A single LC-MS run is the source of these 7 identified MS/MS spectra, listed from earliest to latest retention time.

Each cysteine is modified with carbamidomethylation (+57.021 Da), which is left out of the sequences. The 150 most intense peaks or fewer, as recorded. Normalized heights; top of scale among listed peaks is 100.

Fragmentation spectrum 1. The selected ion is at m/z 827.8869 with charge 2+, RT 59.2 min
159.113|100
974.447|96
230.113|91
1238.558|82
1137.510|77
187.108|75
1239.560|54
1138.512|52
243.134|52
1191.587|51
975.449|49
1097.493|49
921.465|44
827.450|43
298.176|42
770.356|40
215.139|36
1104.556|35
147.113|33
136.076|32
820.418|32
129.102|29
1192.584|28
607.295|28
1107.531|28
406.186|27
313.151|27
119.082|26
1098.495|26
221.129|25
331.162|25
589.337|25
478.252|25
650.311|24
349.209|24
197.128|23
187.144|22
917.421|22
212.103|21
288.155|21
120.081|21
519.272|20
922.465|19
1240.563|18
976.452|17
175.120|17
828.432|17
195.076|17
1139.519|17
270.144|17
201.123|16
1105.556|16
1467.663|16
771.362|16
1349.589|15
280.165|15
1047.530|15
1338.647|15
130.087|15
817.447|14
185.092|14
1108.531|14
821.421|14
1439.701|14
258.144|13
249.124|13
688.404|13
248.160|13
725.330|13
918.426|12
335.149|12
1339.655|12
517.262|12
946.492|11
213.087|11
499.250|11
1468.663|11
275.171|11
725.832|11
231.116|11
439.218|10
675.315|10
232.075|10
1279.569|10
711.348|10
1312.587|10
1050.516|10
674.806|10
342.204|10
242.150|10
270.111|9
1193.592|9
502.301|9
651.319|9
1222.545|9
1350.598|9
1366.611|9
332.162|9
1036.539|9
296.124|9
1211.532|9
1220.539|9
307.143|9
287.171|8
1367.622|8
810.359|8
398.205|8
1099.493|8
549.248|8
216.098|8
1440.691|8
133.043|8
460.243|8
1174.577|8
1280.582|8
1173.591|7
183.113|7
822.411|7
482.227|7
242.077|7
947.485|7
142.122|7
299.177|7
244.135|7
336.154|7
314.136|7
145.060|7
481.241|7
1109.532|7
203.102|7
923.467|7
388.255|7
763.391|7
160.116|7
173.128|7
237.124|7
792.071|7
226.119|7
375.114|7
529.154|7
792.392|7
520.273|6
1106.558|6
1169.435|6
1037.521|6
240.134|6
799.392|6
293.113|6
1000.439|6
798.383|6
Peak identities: y1 at 147.113, y2 at 248.160, y3 at 349.209, y4 at 478.252, y5 at 607.295, y6 at 770.356, y7 at 917.421, y8 at 974.447, y9 at 1137.510, y10 at 1238.558, y11 at 1366.611, y12 at 1467.663, b2 at 187.108, b3 at 288.155, b5 at 517.262, y1-H2O at 129.102, y1-NH3 at 130.087, y4-H2O at 460.243, y10-H2O at 1220.539, y11-NH3 at 1349.589, y11-H2O++ at 674.806, y12-H2O++ at 725.330, b3-H2O at 270.144, b4-H2O at 398.205, b5-H2O at 499.250, a2 at 159.113, int TQT-H2O at 313.151, int TQT at 331.162, imm(F) at 120.081, imm(Y) at 136.076, a2 isotope at 160.116, y12-H2O++ isotope at 725.832, y6 isotope at 771.362, y7 isotope at 918.426, y8 isotope at 975.449, y8 2nd isotope at 976.452, y9 isotope at 1138.512, y9 2nd isotope at 1139.519, y10 isotope at 1239.560, y10 2nd isotope at 1240.563, y11-NH3 isotope at 1350.598, y11 isotope at 1367.622, y12 isotope at 1468.663
Interpretation: SVTQTYGFYEETTK as its M+1 isotope
Confidence in the match: 99%

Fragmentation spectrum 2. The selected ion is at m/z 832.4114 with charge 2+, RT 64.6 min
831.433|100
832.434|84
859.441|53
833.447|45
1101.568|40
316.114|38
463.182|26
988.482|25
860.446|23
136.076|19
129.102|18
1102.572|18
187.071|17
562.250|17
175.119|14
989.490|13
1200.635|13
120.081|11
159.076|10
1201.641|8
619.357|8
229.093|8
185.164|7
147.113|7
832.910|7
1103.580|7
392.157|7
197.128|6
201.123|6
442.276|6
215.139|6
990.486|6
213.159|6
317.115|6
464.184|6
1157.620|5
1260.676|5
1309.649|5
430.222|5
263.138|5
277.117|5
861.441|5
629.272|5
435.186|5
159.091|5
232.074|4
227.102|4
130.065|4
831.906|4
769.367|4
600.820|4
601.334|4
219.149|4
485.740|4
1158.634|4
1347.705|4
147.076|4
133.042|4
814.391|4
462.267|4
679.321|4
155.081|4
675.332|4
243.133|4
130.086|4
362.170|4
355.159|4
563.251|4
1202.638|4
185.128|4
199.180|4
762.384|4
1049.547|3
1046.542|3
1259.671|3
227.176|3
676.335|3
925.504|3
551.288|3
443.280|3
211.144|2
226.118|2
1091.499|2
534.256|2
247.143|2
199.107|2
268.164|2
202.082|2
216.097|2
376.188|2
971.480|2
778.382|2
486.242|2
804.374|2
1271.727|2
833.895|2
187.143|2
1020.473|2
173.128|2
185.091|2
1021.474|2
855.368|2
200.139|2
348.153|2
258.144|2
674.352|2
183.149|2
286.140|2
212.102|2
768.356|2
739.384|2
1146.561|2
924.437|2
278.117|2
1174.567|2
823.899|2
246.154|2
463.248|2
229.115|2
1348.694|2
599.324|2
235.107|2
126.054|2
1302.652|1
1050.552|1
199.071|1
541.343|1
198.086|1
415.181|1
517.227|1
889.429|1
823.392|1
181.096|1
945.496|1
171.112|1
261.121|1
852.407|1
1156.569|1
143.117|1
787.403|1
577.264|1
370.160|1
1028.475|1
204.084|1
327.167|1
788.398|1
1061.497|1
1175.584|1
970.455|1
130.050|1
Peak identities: y1 at 175.119, y4 at 462.267, y5 at 599.324, y6 at 762.384, y7 at 859.441, y7++ at 430.222, y8 at 988.482, y9 at 1101.568, y9++ at 551.288, y10 at 1200.635, y10++ at 600.820, y11 at 1347.705, y11++ at 674.352, b2 at 187.071, b3 at 316.114, b4 at 463.182, b5 at 562.250, b6 at 675.332, b7 at 804.374, y8-H2O++ at 485.740, a2 at 159.076, a4 at 435.186, a5 at 534.256, precursor-NH3++ at 823.392, precursor++ at 831.906, int VI-CO at 185.164, int EP-CO at 199.107, int VI at 213.159, int IE-CO at 215.139, int FV-CO at 219.149, int EP at 227.102, int IE at 243.133, int FV at 247.143, int PY at 261.121, int EF at 277.117, int AEF at 348.153, int EFV at 376.188, imm(F) at 120.081, imm(Y) at 136.076, b3 isotope at 317.115, b4 isotope at 464.184, y8-H2O++ isotope at 486.242, b5 isotope at 563.251, b6 isotope at 676.335, precursor-NH3++ isotope at 823.899, y7 isotope at 860.446, y8 isotope at 989.490, y8 2nd isotope at 990.486, y9 isotope at 1102.572, y9 2nd isotope at 1103.580, y10 isotope at 1201.641, y10 2nd isotope at 1202.638
Interpretation: DAEFVIEPYHTSVR as its M+1 isotope
Confidence in the match: 99%

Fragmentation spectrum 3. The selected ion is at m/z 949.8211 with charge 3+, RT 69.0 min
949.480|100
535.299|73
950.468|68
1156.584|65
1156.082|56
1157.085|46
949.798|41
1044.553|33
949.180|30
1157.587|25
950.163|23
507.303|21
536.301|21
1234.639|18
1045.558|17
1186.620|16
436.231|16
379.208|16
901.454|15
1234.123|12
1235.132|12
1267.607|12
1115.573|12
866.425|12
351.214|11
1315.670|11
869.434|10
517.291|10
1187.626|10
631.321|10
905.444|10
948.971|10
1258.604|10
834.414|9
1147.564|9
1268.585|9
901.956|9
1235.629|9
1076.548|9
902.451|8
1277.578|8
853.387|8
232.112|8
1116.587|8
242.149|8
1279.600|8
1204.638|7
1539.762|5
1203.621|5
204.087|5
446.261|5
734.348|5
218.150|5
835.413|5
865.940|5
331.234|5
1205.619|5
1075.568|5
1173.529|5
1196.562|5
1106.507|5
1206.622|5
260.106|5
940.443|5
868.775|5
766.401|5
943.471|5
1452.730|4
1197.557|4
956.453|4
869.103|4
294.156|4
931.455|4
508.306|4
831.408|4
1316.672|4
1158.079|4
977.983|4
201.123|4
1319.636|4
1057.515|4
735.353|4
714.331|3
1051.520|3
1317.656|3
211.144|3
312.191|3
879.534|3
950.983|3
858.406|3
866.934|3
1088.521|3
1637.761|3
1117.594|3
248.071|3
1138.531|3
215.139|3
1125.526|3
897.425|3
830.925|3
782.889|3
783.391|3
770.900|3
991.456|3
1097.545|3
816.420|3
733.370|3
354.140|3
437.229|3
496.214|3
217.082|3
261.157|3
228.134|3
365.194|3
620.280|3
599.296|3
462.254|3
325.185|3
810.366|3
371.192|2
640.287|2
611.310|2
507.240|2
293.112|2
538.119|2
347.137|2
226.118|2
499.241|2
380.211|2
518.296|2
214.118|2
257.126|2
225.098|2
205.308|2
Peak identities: y2 at 218.150, y3 at 331.234, y4 at 446.261, y5 at 517.291, y7 at 733.370, y8 at 834.414, y10 at 1044.553, y12 at 1186.620, y13 at 1315.670, y14 at 1452.730, y15 at 1539.762, y18++ at 905.444, y23++ at 1156.082, y24++ at 1205.619, y25++ at 1234.123, y26+++ at 868.775, b3 at 242.149, b4 at 379.208, b5 at 436.231, b6 at 535.299, b18++ at 865.940, b19++ at 901.454, y2-NH3 at 201.123, y23-NH3++ at 1147.564, a4 at 351.214, a6 at 507.303, precursor-NH3+++ at 943.471, int PI at 211.144, int IT at 215.139, int SE at 217.082, int SH at 225.098, int GQA at 257.126, int IF at 261.157, int HGV at 294.156, int PIT at 312.191, int SHE at 354.140, int AHGV at 365.194, int ADLA at 371.192, b4 isotope at 380.211, a6 isotope at 508.306, y5 isotope at 518.296, b6 isotope at 536.301, y8 isotope at 835.413, y26+++ isotope at 869.103, y26+++ 2nd isotope at 869.434, b19++ isotope at 901.956, b19++ 2nd isotope at 902.451, y10 isotope at 1045.558, y23++ isotope at 1156.584, y23++ 2nd isotope at 1157.085, y23++ 3rd isotope at 1157.587, y12 isotope at 1187.626, y13 isotope at 1316.672
Interpretation: GLAHGVPIFSGQAASHEAAPITSEADLAK as its M+2 isotope
Confidence in the match: 99%

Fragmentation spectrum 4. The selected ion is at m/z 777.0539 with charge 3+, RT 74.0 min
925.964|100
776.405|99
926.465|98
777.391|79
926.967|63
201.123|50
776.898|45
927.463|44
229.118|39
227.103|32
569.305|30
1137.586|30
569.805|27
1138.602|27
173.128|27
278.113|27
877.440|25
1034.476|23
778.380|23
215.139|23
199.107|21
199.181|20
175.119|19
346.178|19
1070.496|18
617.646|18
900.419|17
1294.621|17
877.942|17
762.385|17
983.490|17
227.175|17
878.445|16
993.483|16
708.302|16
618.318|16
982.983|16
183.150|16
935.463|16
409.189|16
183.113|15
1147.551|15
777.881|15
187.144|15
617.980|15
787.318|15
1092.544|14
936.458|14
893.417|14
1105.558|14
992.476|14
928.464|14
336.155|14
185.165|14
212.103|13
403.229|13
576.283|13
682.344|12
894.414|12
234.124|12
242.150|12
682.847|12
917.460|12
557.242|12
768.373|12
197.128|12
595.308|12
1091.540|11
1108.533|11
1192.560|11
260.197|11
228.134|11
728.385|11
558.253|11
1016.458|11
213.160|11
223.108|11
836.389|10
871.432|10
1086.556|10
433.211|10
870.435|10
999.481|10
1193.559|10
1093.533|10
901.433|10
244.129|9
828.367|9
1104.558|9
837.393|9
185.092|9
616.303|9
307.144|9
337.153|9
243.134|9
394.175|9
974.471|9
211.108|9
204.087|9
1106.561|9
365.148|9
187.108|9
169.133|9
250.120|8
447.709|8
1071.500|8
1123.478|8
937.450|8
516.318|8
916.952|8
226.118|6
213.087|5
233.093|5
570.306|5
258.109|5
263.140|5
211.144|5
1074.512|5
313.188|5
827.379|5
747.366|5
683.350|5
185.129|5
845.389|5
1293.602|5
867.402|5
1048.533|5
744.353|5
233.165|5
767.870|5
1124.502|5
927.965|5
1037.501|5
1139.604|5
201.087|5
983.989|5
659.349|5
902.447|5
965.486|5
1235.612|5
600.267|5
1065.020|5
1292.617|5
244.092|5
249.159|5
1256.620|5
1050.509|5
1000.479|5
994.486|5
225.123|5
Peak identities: y2 at 307.144, y3 at 394.175, y4 at 557.242, y6 at 787.318, y7 at 900.419, y8 at 999.481, y10 at 1256.620, y15++ at 877.440, y16++ at 925.964, y17++ at 982.983, b2 at 201.123, y16-H2O++ at 916.952, y16-NH3++ at 917.460, y17-NH3++ at 974.471, b2-H2O at 183.113, b3-H2O at 346.178, b5-NH3 at 558.253, a2 at 173.128, int SYN at 365.148, int PPSVVD at 595.308, y15++ isotope at 877.942, y15++ 2nd isotope at 878.445, y16++ isotope at 926.465, y16++ 2nd isotope at 926.967, y16++ 3rd isotope at 927.463, y17++ isotope at 983.490, y17++ 2nd isotope at 983.989, y8 isotope at 1000.479
Interpretation: LSYNPPSVVDKEVLTEYSCK as its M+1 isotope
Confidence in the match: 99%

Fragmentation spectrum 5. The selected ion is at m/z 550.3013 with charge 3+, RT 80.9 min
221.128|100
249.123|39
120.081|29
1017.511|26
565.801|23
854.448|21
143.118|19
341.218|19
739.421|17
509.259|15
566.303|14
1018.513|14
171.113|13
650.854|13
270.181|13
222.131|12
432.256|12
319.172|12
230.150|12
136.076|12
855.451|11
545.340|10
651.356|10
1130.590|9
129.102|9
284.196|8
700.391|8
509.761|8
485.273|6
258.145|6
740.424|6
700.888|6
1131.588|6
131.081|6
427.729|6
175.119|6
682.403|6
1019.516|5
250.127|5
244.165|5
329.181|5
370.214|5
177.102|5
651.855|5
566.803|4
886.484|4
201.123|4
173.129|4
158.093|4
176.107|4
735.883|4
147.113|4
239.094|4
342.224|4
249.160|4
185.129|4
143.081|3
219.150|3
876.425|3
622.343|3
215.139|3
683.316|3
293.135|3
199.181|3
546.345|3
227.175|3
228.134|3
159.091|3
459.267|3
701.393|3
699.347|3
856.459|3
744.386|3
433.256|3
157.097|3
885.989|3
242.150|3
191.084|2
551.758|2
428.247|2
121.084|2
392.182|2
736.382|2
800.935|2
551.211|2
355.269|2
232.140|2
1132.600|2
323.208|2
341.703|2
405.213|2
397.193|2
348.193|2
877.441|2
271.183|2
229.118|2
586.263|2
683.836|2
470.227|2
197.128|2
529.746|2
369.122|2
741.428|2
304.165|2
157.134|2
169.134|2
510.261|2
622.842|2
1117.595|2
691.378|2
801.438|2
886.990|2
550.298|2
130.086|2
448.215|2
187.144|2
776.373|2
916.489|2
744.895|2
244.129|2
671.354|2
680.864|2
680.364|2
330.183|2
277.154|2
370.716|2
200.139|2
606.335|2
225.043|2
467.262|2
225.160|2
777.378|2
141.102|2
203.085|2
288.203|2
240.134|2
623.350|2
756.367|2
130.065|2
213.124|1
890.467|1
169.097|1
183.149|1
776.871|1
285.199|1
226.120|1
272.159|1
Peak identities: y1 at 175.119, y2 at 232.140, y3 at 319.172, y4 at 432.256, y5 at 545.340, y6 at 682.403, y6++ at 341.703, y7 at 739.421, y7++ at 370.214, y8 at 854.448, y8++ at 427.729, y9 at 1017.511, y9++ at 509.259, y10 at 1130.590, y10++ at 565.801, y11++ at 622.343, y12++ at 650.854, y13++ at 700.391, y13+++ at 467.262, b2 at 249.123, b3 at 348.193, b4 at 405.213, y1-NH3 at 158.093, y13-H2O++ at 691.378, a2 at 221.128, int VG-CO at 129.102, int GI-CO at 143.118, int VG at 157.097, int GI at 171.113, int IS-CO at 173.129, int IL-CO at 199.181, int IS at 201.123, int IL at 227.175, int ISG-H2O at 240.134, int LY-CO at 249.160, int ISG at 258.145, int VGI at 270.181, int LY at 277.154, int GIL at 284.196, int FVG at 304.165, int LYD at 392.182, imm(F) at 120.081, imm(Y) at 136.076, imm(F) isotope at 121.084, a2 isotope at 222.131, b2 isotope at 250.127, int VGI isotope at 271.183, int GIL isotope at 285.199, y7++ isotope at 370.716, y4 isotope at 433.256, y9++ isotope at 509.761, y9++ 2nd isotope at 510.261, y5 isotope at 546.345, y10++ isotope at 566.303, y10++ 2nd isotope at 566.803, y11++ isotope at 622.842, y12++ isotope at 651.356, y12++ 2nd isotope at 651.855, y13++ isotope at 700.888, y13++ 2nd isotope at 701.393, y7 isotope at 740.424, y7 2nd isotope at 741.428, y8 isotope at 855.451, y8 2nd isotope at 856.459, y9 isotope at 1018.513, y9 2nd isotope at 1019.516, y10 isotope at 1131.588, y10 2nd isotope at 1132.600
Interpretation: TFVGILYDGHLISGR as its M+1 isotope
Confidence in the match: 99%

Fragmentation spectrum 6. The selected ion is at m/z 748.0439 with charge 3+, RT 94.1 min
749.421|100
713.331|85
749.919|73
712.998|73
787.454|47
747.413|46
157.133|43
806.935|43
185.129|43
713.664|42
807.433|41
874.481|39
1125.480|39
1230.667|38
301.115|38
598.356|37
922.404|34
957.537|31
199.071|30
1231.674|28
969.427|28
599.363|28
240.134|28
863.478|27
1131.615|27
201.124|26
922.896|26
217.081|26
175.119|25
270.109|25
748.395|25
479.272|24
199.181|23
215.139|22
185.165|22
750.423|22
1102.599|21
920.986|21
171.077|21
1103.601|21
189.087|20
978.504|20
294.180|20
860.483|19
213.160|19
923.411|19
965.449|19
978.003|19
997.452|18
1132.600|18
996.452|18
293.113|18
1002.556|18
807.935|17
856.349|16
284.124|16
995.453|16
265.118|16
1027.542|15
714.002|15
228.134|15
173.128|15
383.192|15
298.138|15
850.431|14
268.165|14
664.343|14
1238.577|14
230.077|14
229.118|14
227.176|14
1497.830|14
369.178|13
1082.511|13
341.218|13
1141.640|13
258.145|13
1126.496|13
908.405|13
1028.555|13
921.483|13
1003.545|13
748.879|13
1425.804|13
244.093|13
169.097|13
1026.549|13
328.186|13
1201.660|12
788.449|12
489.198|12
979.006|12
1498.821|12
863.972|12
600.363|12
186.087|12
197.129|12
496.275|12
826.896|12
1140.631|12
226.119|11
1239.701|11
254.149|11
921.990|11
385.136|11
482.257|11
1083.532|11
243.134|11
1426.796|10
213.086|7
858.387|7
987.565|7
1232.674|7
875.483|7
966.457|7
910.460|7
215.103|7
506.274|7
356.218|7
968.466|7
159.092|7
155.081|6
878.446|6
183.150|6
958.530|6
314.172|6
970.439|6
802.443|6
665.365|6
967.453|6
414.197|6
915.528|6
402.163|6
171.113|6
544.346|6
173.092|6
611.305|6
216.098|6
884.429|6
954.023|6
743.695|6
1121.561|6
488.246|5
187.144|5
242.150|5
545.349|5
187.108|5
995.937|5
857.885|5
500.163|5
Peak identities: y6 at 802.443, y7 at 915.528, y8 at 1002.556, y9 at 1131.615, y10 at 1230.667, y11++ at 665.365, y13 at 1497.830, y14++ at 806.935, y15++ at 863.478, y16++ at 920.986, y17++ at 978.003, b2 at 217.081, b4 at 402.163, b2-H2O at 199.071, b3-H2O at 270.109, b4-NH3 at 385.136, b5-NH3 at 500.163, a2 at 189.087, precursor++ at 1121.561, y14++ isotope at 807.433, y14++ 2nd isotope at 807.935, y16++ isotope at 921.483, y16++ 2nd isotope at 921.990, y17++ isotope at 978.504, y17++ 2nd isotope at 979.006, y10 isotope at 1231.674, y10 2nd isotope at 1232.674, y13 isotope at 1498.821
Interpretation: N[Deamidated]TANDIDPAVVESLQEELRK
Confidence in the match: 95%

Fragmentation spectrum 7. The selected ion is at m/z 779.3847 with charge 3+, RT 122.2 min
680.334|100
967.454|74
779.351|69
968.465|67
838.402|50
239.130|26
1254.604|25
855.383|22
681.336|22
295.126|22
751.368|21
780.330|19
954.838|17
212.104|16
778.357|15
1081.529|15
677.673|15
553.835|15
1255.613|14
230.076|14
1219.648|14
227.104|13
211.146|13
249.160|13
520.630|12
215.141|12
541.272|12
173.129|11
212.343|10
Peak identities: y6 at 680.334, y7 at 751.368, y8 at 838.402, y9 at 967.454, y12 at 1254.604, b2 at 230.076, b8 at 855.383, int NP at 212.104, int PE at 227.104, y6 isotope at 681.336, y9 isotope at 968.465, y12 isotope at 1255.613
Interpretation: DNPELSQAIISSIESAGAETFR as its M+1 isotope
Confidence in the match: 90%

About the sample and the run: Sample: Giardia lamblia ATCC 50803. Sample details: material: trophozoite cells; medium: TYI-S-33; strain: WB-C6; genotype: parental, metronidazole sensitive. The peptides come from proteins digested with trypsin. Measured on Q Exactive Plus (HCD).